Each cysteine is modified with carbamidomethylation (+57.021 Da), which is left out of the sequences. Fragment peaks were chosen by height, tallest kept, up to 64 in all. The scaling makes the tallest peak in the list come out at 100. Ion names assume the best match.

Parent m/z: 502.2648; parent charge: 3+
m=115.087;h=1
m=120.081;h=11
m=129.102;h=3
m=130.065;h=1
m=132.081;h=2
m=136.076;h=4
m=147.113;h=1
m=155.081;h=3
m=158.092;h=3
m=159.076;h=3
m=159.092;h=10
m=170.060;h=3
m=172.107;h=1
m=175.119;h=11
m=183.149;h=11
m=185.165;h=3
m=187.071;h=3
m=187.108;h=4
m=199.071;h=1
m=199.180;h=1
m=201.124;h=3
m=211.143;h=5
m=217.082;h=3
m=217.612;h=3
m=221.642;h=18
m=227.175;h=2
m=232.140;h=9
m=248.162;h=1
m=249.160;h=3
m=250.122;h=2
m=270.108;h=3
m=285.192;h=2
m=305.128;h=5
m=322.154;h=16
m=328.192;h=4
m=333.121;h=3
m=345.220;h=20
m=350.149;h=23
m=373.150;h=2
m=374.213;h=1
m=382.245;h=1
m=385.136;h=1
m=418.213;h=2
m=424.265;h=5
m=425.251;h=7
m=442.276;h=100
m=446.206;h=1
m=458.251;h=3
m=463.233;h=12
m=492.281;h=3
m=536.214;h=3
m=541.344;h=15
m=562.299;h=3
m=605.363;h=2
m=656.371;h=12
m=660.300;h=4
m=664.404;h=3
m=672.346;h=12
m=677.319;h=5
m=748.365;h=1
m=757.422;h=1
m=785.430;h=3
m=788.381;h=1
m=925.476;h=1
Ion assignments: {"immonium Y": 136.076, "y1-NH3+": 158.092, "int. DA-CO": 159.076, "immonium W": 159.092, "y1+": 175.119, "int. PL-CO": 183.149, "int. DA": 187.071, "int. TD-H2O": 199.071, "int. PL": 211.143, "int. TD": 217.082, "y4++": 221.642, "y2+": 232.140, "a2+": 322.154, "y3+": 345.220, "b2+": 350.149, "y4-H2O+": 424.265, "y4-NH3+": 425.251, "y4+": 442.276, "b3+": 463.233, "y5+": 541.344, "b4+": 562.299, "y6+": 656.371, "b6+": 748.365, "y7+": 757.422, "y9-H2O+": 925.476}
Sequences that fit: {"WYIVDATDVPLGR": "firm, 99%"}
Modifications: none
Molecular formula: C70H105N17O20
Calculated monoisotopic mass: 1503.7722 Da
Share of listed intensity explained: 73%
Bond coverage: 10 of 12
Source protein: Large ribosomal subunit protein uL13 (rplM, A0AAX1K2P0)
Residues: 17-29

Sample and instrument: The sample was obtained from Streptococcus mutans serotype C. Sample conditions: material: cytoplasmic membrane; medium: Terleckyj defined medium; genotype: sfp deletion. Digest: trypsin. MS/MS acquired on Q Exactive HF.